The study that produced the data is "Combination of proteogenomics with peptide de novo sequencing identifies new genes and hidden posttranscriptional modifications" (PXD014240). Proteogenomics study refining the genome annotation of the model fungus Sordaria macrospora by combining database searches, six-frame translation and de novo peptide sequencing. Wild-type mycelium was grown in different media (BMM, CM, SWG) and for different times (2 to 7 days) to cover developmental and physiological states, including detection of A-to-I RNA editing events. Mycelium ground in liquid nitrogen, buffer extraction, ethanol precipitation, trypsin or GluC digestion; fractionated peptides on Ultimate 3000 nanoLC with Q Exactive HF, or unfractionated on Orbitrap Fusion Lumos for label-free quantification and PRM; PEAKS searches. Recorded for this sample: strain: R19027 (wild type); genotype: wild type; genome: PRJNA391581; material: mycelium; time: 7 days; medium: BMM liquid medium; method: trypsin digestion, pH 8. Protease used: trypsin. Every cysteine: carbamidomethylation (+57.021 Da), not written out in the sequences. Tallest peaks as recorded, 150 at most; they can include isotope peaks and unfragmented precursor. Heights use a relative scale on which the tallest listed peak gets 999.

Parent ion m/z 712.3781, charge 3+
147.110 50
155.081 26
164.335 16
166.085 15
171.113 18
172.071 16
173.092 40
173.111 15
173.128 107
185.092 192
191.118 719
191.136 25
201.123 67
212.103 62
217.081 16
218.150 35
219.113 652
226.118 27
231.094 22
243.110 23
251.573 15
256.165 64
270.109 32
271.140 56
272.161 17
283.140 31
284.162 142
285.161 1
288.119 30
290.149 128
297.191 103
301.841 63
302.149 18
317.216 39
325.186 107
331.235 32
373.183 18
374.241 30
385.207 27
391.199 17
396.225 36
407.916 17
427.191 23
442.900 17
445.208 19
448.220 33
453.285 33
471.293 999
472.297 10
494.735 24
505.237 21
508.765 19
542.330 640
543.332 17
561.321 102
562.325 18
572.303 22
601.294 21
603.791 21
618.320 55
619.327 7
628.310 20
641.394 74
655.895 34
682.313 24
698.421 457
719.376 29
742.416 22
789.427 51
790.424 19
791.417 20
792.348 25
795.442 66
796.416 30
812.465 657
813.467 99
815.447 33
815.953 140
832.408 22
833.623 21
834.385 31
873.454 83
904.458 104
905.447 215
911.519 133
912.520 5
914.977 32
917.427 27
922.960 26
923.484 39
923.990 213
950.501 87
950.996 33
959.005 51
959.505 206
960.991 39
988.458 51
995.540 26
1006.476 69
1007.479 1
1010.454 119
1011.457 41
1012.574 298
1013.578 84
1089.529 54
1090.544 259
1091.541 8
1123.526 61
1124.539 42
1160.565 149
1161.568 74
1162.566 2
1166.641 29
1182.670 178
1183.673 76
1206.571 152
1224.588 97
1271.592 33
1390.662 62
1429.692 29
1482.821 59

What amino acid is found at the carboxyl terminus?
Lysine, symbol K.

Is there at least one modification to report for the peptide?
No.

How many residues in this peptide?
It has 22 residues.

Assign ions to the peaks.
ion	m/z
y1+	147.110
internal-PG	155.081
internal-GI	171.113
internal-NG	172.071
internal-AT	173.092
internal-TV-CO	173.128
a2+	191.118
internal-TV	201.123
internal-PGG	212.103
internal-TD	217.081
b2+	219.113
internal-APG	226.118
internal-ATD-H2O	270.109
internal-VNG	271.140
internal-GIT	272.161
internal-APGG	283.140
internal-ATD	288.119
b3+	290.149
y3+	317.216
internal-GVAP	325.186
b4-H2O+	373.183
y4+	374.241
b4+	391.199
internal-FGDK	448.220
y5+	471.293
y5+ M+1	472.297
y6+	542.330
y6+ M+1	543.332
b12-H2O++	603.791
y7+	641.394
y14++	655.895
y8+	698.421
y9-NH3+	795.442
y9+	812.465
y9+ M+1	813.467
y17++	815.447
y10+	911.519
y10+ M+1	912.520
y19-NH3++	914.977
y19++	923.484
y20-NH3++	950.501
y20-NH3++ M+1	950.996
y20++	959.005
y11-NH3+	995.540
b10+	1010.454
b10+ M+1	1011.457
y11+	1012.574
y11+ M+1	1013.578
b11+	1123.526
b11+ M+1	1124.539
y13+	1182.670
y13+ M+1	1183.673
b12-H2O+	1206.571
b12+	1224.588
y16+	1482.821

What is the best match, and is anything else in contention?
AFATDFGDKGITVNGVAPGGIK
How sure: secure, 99%

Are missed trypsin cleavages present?
The number of missed sites is 1: after K9.

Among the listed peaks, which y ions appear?
y1, y3, y4, y5, y6, y7, y8, y9, y10, y11, y13, y14, y16, y17, y19 and y20.